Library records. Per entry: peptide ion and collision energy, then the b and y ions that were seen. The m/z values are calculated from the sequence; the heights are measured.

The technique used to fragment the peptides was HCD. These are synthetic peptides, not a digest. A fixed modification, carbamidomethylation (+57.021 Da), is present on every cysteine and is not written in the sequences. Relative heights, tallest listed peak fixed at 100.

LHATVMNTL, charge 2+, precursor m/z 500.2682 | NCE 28
132.102: 63% y1;
233.150: 75% y2;
251.150: 78% b2;
322.187: 31% b3;
327.176: 5% b6++;
347.193: 7% y3;
384.197: 8% b7++;
423.235: 23% b4;
434.721: 53% b8++;
522.303: 99% b5;
653.344: 91% b6;
749.386: 14% y7;
767.387: 100% b7;
868.435: 38% b8;
886.445: 2% y8

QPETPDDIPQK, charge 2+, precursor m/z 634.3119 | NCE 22
147.113: 6% y1;
226.119: 2% b2;
275.171: 2% y2;
355.161: 1% b3;
372.224: 62% y3;
406.711: 12% y7++;
456.209: 1% b4;
457.235: 8% y8++;
485.308: 16% y4;
521.756: 3% y9++;
570.283: 4% y10++;
600.335: 5% y5;
715.362: 2% y6;
783.316: 3% b7;
812.415: 100% y7;
896.400: 2% b8;
913.463: 6% y8;
1042.505: 6% y9;
1121.511: 1% b10

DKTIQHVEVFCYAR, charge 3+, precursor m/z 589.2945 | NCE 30
175.119: 19% y1;
244.129: 27% b2;
246.156: 2% y2;
345.177: 9% b3;
358.663: 4% y5++;
362.193: 30% b6++;
409.219: 13% y3;
411.727: 11% b7++;
476.248: 27% b8++;
525.783: 4% b9++;
569.250: 35% y4;
586.320: 9% b5;
590.782: 34% y9++;
654.811: 12% y10++;
711.353: 21% y11++;
716.318: 61% y5;
723.378: 29% b6;
761.877: 85% y12++;
815.387: 54% y6;
944.429: 100% y7;
951.489: 3% b8;
1043.498: 36% y8;
1180.557: 19% y9;
1308.615: 4% y10

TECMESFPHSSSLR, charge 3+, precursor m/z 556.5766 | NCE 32
175.119: 14% y1;
231.098: 41% b2;
288.203: 2% y2;
343.683: 18% y6++;
375.235: 3% y3;
391.128: 18% b3;
392.209: 46% y7++;
462.267: 10% y4;
465.743: 9% y8++;
509.259: 14% y9++;
549.299: 30% y5;
573.781: 22% y10++;
639.301: 23% y11++;
686.358: 18% y6;
719.316: 30% y12++;
783.411: 100% y7;
930.479: 12% y8;
1017.511: 20% y9;
1146.554: 15% y10;
1277.594: 1% y11

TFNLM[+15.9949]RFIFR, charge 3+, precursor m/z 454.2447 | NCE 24
175.119: 1% y1;
249.123: 10% b2;
322.187: 2% y2;
363.166: 1% b3;
369.724: 2% y5++;
435.271: 1% y3;
443.242: 4% y6++;
499.784: 10% y7++;
556.805: 100% y8++;
582.340: 1% y4;
630.340: 24% y9++

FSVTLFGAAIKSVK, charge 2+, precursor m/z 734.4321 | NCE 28
147.113: 20% y1;
235.108: 12% b2;
333.213: 12% y3;
334.176: 3% b3;
435.224: 16% b4;
460.782: 3% y9++;
461.308: 8% y4;
517.324: 2% y10++;
548.308: 4% b5;
567.848: 24% y11++;
611.845: 2% b12++;
617.382: 23% y12++;
645.429: 10% y6;
660.898: 12% y13++;
716.466: 9% y7;
773.488: 76% y8;
894.472: 4% b9;
920.556: 100% y9;
1033.641: 33% y10;
1134.688: 34% y11;
1233.757: 3% y12

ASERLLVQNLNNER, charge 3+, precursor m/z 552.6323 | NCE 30
159.076: 4% b2;
175.119: 9% y1;
279.156: 2% b5++;
304.162: 6% y2;
323.169: 4% y5++;
335.698: 15% b6++;
380.191: 1% y6++;
385.232: 9% b7++;
418.204: 18% y3;
444.220: 13% b4;
449.261: 8% b8++;
506.283: 10% b9++;
532.247: 100% y4;
557.304: 21% b5;
562.825: 6% b10++;
645.331: 47% y5;
670.388: 96% b6;
684.889: 4% y11++;
749.410: 13% y12++;
759.374: 85% y6;
769.457: 75% b7;
792.926: 13% y13++;
887.433: 33% y7;
897.515: 23% b8;
986.501: 8% y8;
1011.558: 28% b9

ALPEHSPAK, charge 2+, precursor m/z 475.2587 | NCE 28
147.113: 5% y1;
185.128: 10% b2;
270.150: 2% y5++;
315.203: 3% y3;
383.198: 100% y7++;
402.235: 3% y4;
439.740: 5% y8++;
539.294: 8% y5;
668.336: 3% y6;
765.389: 40% y7

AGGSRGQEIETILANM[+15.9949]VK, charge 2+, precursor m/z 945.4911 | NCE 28
147.113: 41% y1;
246.181: 38% y2;
393.217: 33% y3;
507.260: 28% y4;
543.762: 35% b11++;
578.297: 50% y5;
656.846: 25% b13++;
691.381: 44% y6;
692.365: 57% b14++;
822.904: 93% b16++;
985.470: 49% b10;
1086.517: 33% b11;
1199.601: 94% b12;
1312.686: 100% b13;
1383.723: 82% b14;
1497.766: 39% b15

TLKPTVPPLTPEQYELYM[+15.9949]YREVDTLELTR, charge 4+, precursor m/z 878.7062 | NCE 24
175.119: 2% y1;
215.139: 5% b2;
343.234: 2% b3;
369.231: 13% b7++;
417.758: 9% b8++;
474.300: 10% b9++;
524.824: 18% b10++;
616.336: 2% y10++;
640.403: 33% b6;
701.901: 3% b13++;
737.456: 2% b7;
771.385: 2% y12++;
822.062: 100% y19+++;
834.508: 4% b8;
852.917: 10% y13++;
855.744: 22% y20+++;
909.459: 7% y14++;
947.592: 12% b9;
958.141: 34% y23+++;
973.980: 13% y15++;
1048.640: 28% b10;
1055.512: 15% y16++;
1119.541: 10% y17++;
1184.062: 5% y18++;
1232.589: 46% y19++;
1283.113: 6% y20++

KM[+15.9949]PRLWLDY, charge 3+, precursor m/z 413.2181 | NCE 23
182.081: 35% y1;
265.149: 1% b4++;
276.138: 3% b2;
297.108: 7% y2;
321.691: 1% b5++;
414.731: 7% b6++;
433.232: 1% y6++;
471.273: 18% b7++;
528.787: 100% b8++;
529.292: 52% b4;
828.455: 1% b6

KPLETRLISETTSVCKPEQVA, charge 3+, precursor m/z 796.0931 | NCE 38
189.123: 48% y2;
226.155: 78% b2;
317.182: 31% y3;
339.239: 18% b3;
419.761: 9% b7++;
476.303: 15% b8++;
543.277: 100% y5;
584.340: 46% b10++;
634.864: 30% b11++;
671.372: 36% y6;
685.388: 26% b12++;
728.904: 38% b13++;
778.438: 15% b14++;
831.403: 25% y7;
858.453: 30% b15++;
930.471: 15% y8;
951.599: 15% b8;
1017.503: 16% y9;
1129.589: 26% y20++;
1167.673: 20% b10

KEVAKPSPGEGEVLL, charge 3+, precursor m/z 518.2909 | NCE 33
132.102: 56% y1;
245.186: 24% y2;
258.145: 5% b2;
357.213: 9% b3;
428.250: 11% b4;
447.756: 1% b9++;
512.277: 7% b10++;
540.788: 9% b11++;
556.345: 10% b5;
605.309: 100% b12++;
654.843: 47% b13++;
711.385: 6% b14++;
740.430: 4% b7;
1023.547: 2% b10;
1080.568: 1% b11;
1209.611: 7% b12;
1308.679: 2% b13